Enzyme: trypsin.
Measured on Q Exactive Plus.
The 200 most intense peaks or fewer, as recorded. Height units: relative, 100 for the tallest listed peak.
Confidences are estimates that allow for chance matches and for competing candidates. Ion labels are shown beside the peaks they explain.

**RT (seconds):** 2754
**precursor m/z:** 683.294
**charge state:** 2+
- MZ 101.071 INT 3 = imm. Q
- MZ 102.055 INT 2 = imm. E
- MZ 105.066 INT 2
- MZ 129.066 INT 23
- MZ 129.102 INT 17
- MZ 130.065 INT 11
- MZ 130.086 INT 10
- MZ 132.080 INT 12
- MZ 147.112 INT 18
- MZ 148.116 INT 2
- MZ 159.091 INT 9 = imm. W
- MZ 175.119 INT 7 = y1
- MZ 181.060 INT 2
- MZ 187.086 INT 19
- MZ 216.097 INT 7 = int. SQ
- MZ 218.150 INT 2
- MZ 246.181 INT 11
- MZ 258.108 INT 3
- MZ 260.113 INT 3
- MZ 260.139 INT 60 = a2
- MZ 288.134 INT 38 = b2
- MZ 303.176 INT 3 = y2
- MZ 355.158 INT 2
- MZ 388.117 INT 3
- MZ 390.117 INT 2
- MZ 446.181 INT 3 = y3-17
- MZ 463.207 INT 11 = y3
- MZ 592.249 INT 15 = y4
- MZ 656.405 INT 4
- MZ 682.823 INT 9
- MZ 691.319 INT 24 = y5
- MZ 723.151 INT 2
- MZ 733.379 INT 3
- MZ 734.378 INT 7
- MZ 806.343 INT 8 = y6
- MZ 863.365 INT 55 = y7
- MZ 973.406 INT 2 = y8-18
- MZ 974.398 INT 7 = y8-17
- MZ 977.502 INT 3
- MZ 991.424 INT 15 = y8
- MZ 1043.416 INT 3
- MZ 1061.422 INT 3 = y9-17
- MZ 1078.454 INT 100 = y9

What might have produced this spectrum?
TWSQGDVEC[+57.0215]QR [99%]